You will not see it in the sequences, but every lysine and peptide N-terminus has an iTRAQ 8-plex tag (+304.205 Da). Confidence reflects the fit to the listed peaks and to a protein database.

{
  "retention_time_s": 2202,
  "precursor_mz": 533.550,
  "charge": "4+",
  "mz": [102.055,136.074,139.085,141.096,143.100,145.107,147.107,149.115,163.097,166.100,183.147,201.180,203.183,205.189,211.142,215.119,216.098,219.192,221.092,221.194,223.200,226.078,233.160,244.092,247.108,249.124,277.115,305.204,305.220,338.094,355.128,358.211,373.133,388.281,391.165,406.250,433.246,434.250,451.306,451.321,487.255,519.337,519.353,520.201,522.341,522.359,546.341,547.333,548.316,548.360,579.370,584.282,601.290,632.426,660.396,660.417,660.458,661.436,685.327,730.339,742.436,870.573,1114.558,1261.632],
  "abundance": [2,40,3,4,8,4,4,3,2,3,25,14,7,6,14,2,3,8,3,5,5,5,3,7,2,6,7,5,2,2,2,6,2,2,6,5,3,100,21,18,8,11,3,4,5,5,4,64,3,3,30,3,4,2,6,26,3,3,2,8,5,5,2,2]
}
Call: EIIPIFENEYGAK (99%)
Formula: C85[13C]14H155N21[15N]2O28; Monoisotopic mass: 2130.1822 Da; Cleavages seen: 9 of 12; From protein: ABC transporter substrate-binding protein (TEU_08155, A0A097QV15); Protein positions: 45-57; Organism: Thermococcus eurythermalis; Order taken from the database: P4-I5, E7-E9
Fragment matches: 451.321: y1 +K, 522.359: y2 +A, 579.370: y3 +G, 742.436: y4 +Y, 1114.558: y7 +ENE, 1261.632: y8 +F, 434.250: b1 +E, 547.333: b2 +I, 660.417: b3 +I, 870.573: b5 +PI, 406.250: a1, 519.337: a2, 632.426: a3, 183.147: IP-CO internal, 211.142: IP internal, 216.098: EN-CO internal, 221.092: YG internal, 244.092: EN internal, 277.115: FE internal, 358.211: PIF internal, 373.133: ENE internal, 487.255: PIFE internal, 520.201: FENE internal, 601.290: PIFEN internal, 730.339: PIFENE internal, 102.055: imm E, 136.074: imm Y

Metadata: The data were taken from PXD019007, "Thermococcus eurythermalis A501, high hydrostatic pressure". Sample: Thermococcus eurythermalis. Sample conditions: strain: A501; material: cells; medium: Thermococcales rich medium; genome: CP008887-CP008888. Cleavage enzyme: trypsin. Run on TripleTOF 5600.